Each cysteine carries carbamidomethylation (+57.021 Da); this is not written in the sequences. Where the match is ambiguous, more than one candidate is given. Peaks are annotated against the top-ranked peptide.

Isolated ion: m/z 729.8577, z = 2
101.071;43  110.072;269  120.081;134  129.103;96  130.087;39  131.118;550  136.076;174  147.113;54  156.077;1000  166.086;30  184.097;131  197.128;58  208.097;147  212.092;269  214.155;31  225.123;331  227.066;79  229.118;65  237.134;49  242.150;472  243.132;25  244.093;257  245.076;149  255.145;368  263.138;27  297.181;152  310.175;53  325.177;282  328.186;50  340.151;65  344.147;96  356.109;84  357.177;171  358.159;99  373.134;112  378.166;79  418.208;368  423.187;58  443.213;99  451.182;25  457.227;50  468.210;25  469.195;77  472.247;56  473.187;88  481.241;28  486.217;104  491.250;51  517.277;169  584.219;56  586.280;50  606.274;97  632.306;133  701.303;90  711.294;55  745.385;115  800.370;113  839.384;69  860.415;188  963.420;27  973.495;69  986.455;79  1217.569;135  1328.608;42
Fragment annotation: {"y1 +H": 156.077, "y2 +V": 255.145, "y3 +Y": 418.208, "y4 +V": 517.277, "y5 +D": 632.306, "y6 +L": 745.385, "y7 +D": 860.415, "y8 +L": 973.495, "y10 +DE": 1217.569, "b2 +IQ": 242.150, "b3 +D": 357.177, "b4 +E": 486.217, "y2-H2O": 237.134, "y11-NH3": 1328.608, "b2-NH3": 225.123, "b3-NH3": 340.151, "b4-H2O": 468.210, "b4-NH3": 469.195, "a2": 214.155, "int. DE-H2O": 227.066, "int. LD": 229.118, "int. EL": 243.132, "int. QD": 244.093, "int. DE": 245.076, "int. VY": 263.138, "int. LDV": 328.186, "int. DLD": 344.147, "int. DEL": 358.159, "int. QDE": 373.134, "int. DVY": 378.166, "int. DLDV": 443.213, "int. LDLD": 457.227, "int. DELD": 473.187, "int. LDVY": 491.250, "imm(Q)": 101.071, "imm(H)": 110.072, "imm(Y)": 136.076}
Likeliest peptide: IQDELDLDVYVH
Certainty: 0.99
Alternatives: none
PTMs: none
Formula: C65H99N15O23
Calculated monoisotopic mass: 1457.7038 Da
Backbone bonds with an ion: 10 of 11
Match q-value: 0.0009
Species: Verticillium dahliae
Neutral mass: 1457.701 Da
Order taken from the database: I1-Q2

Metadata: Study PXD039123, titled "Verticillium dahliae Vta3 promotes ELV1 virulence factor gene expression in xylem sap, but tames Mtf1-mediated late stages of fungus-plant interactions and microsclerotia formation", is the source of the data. This one is from Verticillium dahliae JR2. Digest: trypsin. Instrument = Q Exactive HF. Fragments with a clear isotope pattern were recalculated as singly charged ions.